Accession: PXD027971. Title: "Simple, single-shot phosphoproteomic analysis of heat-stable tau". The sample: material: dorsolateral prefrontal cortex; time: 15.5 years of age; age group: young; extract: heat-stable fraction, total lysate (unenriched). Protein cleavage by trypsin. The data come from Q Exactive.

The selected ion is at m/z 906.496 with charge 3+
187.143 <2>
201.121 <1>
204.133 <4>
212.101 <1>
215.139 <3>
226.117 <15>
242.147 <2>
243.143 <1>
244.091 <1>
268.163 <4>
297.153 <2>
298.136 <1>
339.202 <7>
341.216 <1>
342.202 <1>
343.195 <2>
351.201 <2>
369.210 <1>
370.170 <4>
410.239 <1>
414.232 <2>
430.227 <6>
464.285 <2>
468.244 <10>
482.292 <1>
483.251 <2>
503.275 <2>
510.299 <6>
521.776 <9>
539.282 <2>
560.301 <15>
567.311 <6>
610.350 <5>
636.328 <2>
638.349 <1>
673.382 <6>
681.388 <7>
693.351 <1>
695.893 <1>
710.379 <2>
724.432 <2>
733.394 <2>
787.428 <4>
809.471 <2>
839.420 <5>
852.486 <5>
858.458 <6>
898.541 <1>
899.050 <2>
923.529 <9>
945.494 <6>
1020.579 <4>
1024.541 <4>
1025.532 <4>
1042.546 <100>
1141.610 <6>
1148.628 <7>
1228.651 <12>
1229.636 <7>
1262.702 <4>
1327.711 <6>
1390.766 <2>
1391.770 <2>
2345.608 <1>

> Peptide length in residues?
It contains 28 residues.

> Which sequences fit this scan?
GGKPGLTIQAPQLEVSVPSANIGGLEGK (prob. 99%)

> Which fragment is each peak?
187.143 internal LT-CO, 204.133 y2, 215.139 internal LT, 226.117 b3-NH3, 242.147 internal IQ, 243.143 b3, 268.163 internal PGL, 297.153 internal QAP, 339.202 internal PQL, 341.216 internal IGGL, 342.202 internal LEV, 343.195 internal TIQ, 369.210 internal PGLT, 370.170 internal PSAN, 410.239 internal IQAP, 414.232 internal TIQA, 468.244 internal PQLE, 482.292 internal PGLTI, 483.251 internal PSANI, 503.275 y5, 510.299 b6, 521.776 y11²⁺, 560.301 y6, 567.311 internal PQLEV, 610.350 internal PGLTIQ, 673.382 y7, 695.893 b14²⁺, 724.432 b8, 787.428 y8, 852.486 b9, 858.458 y9, 923.529 b10, 945.494 y10, 1020.579 b11, 1024.541 y11-H2O, 1025.532 y11-NH3, 1042.546 y11, 1141.610 y12, 1148.628 b12, 1228.651 y13, 1229.636 y25-NH3²⁺, 1327.711 y14, 1390.766 b14, 1391.770 b14 isotope

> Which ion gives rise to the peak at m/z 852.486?
It is b9 at m/z 852.486: the first 9 residues (GGKPGLTIQ), charge 1+.